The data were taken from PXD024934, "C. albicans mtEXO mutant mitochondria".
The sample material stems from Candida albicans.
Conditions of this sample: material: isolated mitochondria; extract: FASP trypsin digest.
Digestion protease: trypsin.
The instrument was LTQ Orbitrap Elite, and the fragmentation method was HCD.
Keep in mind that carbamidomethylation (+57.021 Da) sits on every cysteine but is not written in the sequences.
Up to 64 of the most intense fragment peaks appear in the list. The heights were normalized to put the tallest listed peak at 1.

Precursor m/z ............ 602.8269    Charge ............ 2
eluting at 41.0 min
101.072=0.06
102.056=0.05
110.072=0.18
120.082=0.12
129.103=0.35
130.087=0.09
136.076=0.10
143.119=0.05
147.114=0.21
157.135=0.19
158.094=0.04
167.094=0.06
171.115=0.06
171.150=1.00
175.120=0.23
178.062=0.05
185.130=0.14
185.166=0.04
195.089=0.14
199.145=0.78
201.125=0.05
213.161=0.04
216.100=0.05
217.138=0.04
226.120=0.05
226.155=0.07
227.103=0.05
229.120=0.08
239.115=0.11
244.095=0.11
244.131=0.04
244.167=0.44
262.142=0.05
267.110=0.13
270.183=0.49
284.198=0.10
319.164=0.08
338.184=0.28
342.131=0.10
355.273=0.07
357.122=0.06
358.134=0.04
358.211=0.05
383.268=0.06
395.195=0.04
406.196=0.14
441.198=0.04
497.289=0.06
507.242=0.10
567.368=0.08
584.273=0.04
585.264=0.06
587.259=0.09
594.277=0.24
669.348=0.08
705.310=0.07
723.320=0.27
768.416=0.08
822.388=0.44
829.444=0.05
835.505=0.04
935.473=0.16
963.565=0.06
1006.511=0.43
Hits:
  VVAIVESTSGDK (99%)
Elemental formula: C51H89N13O20 | Calculated mass: 1203.6347 Da | Mass error: +3.8 ppm | Matched intensity: 64% | Organism: Candida albicans | Residues whose order the peaks leave open: none
Peaks accounted for: 102.056 -> imm E, 129.103 -> y1-H2O, 130.087 -> y1-NH3, 143.119 -> internal VA-CO, 147.114 -> y1, 157.135 -> internal AI-CO, 171.115 -> internal VA, 171.150 -> a2, 185.130 -> internal AI, 185.166 -> internal IV-CO, 199.145 -> b2, 201.125 -> internal VE-CO, 213.161 -> internal IV, 229.120 -> internal VE, 244.131 -> y2-H2O, 262.142 -> y2, 270.183 -> b3, 284.198 -> internal VAI, 319.164 -> y3, 355.273 -> a4, 383.268 -> b4, 406.196 -> y4, 507.242 -> y5, 594.277 -> y6, 705.310 -> y7-H2O, 723.320 -> y7, 822.388 -> y8, 935.473 -> y9, 1006.511 -> y10